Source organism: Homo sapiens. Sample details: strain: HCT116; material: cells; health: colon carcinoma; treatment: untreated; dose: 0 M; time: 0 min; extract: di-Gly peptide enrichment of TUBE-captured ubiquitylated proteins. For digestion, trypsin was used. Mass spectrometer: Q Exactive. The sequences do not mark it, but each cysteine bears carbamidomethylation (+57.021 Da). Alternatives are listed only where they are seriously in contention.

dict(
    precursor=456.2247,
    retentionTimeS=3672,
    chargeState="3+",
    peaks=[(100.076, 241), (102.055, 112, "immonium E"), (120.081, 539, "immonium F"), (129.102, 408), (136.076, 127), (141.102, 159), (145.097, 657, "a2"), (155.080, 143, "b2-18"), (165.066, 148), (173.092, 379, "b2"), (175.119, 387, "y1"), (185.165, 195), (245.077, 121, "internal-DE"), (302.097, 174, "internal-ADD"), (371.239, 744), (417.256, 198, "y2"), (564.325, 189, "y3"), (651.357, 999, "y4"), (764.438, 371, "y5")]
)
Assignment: ATADDELSFK[GG]R [99%]
PTMs: a diglycine remnant of ubiquitin on K10; Formula: C57H91N17O22; Calculated monoisotopic mass: 1365.6525 Da; Error: -0.1 ppm; Explained intensity: 68%; Bonds covered: 6 of 10; Source protein: Growth factor receptor-bound protein 2 (GRB2, P62993); Protein's organism: Homo sapiens; Observed mass: 1365.652 Da